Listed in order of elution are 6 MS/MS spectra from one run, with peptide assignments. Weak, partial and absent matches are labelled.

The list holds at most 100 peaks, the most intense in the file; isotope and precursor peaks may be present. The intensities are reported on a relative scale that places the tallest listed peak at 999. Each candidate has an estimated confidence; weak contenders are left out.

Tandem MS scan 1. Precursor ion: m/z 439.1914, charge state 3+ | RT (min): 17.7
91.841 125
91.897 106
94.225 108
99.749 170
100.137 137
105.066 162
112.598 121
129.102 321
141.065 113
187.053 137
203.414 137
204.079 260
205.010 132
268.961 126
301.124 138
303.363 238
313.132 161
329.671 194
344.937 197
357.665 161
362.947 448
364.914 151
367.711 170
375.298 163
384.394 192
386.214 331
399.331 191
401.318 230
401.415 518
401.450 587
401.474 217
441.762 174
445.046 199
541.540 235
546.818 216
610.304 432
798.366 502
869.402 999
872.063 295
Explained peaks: 869.402 is y9; 798.366 is y8; 610.304 is y6; 386.214 is y4; 204.079 is a2
Likeliest peptide: C(cam)ASQAGMSHGGPR - probable, 90%
PTMs: carbamidomethylation on C1; Intensity explained: 27%

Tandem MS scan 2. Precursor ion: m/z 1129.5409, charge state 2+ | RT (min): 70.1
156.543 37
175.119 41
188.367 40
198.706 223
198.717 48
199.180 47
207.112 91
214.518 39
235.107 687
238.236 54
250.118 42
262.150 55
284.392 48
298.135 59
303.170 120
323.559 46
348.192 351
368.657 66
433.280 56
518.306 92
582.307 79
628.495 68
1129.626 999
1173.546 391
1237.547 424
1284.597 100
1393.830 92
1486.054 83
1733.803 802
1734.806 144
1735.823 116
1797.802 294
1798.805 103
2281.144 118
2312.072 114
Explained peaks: 1733.803 is y15-64; 235.107 is b2; 1237.547 is y10; 1173.546 is y10-64; 348.192 is b3; 1797.802 is y15; 1734.806 is y15-64 M+1; 1735.823 is y15-64 M+2; 1798.805 is y15 M+1; 518.306 is y4-64; 207.112 is a2; 582.307 is y4; 175.119 is y1
Likeliest peptide: YAIIPSTFQPNEEADFM(ox)LR - probable, 90%
PTMs: oxidation on M17; Intensity explained: 59%

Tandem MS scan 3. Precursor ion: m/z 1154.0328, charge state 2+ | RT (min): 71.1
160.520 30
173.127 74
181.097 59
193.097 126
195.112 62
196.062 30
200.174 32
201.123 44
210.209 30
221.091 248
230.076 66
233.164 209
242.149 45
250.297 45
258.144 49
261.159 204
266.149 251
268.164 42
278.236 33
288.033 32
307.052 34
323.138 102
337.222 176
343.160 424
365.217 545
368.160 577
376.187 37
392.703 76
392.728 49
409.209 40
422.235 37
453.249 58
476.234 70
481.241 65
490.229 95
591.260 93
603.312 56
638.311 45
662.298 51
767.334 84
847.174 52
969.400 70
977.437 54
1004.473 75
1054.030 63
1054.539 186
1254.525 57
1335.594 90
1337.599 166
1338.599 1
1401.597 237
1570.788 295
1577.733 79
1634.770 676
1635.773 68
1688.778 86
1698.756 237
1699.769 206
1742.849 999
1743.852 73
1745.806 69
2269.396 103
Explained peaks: 1634.770 is y15-64; 368.160 is b3; 221.091 is b2; 1698.756 is y15; 1401.597 is y12; 1699.769 is y15 M+1; 1337.599 is y12-64; 193.097 is a2; 767.334 is y6; 1004.473 is y9-64; 969.400 is y8; 1635.773 is y15-64 M+1; 481.241 is b4; 453.249 is a4; 1254.525 is y11; 201.123 is y2-17; 1338.599 is y12-64 M+1
Likeliest peptide: GYFIQPTVFADVSDEM(ox)C(cam)IAK - probable, 90%
PTMs: oxidation on M16 and carbamidomethylation on C17; Intensity explained: 36%
Likely interfering peptide: NDLFLQLQTEQDSLADAEEK (2+), giving 230.076 is b2; 343.160 is b3; 476.234 is y4; 490.229 is b4; 591.260 is y5; 603.312 is b5; 662.298 is y6; 977.437 is y9; 1335.594 is y12

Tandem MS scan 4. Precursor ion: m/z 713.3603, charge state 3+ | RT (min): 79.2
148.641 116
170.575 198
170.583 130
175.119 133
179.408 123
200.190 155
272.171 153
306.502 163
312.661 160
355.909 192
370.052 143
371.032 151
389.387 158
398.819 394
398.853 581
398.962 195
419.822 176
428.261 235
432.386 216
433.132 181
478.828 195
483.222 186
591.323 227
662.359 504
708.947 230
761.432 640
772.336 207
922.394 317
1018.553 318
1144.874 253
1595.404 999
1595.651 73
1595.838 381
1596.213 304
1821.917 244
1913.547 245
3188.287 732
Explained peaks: 761.432 is y7; 662.359 is y6; 428.261 is y4; 591.323 is y5; 272.171 is y2; 175.119 is y1
Likeliest peptide: QM(ox)ENIQTFLNAAVAYGVPR - probable, 90%
PTMs: oxidation on M2; Intensity explained: 19%

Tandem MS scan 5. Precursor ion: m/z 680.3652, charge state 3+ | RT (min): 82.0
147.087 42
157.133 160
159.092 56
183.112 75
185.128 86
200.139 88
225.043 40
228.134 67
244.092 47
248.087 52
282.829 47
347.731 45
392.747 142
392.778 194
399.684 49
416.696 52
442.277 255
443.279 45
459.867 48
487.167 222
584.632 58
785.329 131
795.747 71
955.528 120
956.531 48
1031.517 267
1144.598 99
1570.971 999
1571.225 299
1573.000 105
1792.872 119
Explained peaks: 442.277 is y4; 955.528 is y9; 200.139 is a2; 228.134 is b2; 159.092 is imm(W); 956.531 is y9 M+1; 443.279 is y4 M+1
Likeliest peptide: QVMGWIQQLTGQNIPLGR - possible, 60%

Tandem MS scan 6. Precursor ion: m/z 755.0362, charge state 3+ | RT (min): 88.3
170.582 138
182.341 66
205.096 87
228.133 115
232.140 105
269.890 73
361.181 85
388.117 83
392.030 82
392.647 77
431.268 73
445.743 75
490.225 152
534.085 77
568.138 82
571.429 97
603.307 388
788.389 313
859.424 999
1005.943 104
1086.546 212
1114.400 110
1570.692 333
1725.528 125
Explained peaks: 859.424 is y8; 603.307 is y5; 788.389 is y7; 1086.546 is y10; 490.225 is y4; 228.133 is int. LN; 232.140 is y2; 205.096 is b2; 361.181 is y3
Likeliest peptide: FGVMEADNSLLNIANAIEEGR - probable, 90%
PTMs: none; Intensity explained: 61%

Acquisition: The sample originates from Schistosoma mansoni. Reanalysis of shotgun proteomics data from dissected esophageal fragments of adult Schistosoma mansoni worms, aimed at characterising esophageal gland proteins (such as MEG proteins) as potential vaccine antigens. The original design compared esophageal fragments with the posterior male body as a reference proteome. Dissected worm fragments were sonicated, denatured with RapiGest, reduced, alkylated and trypsin-digested; 700 ng of peptides per run were separated over a 90 min gradient on a Q Exactive HF in positive mode with Top16 DDA. Experimental condition: material: esophageal fragment of adult worm; time: adult, 45 days after mouse infection. The peptides result from digestion with trypsin. Instrument of acquisition: Q Exactive HF.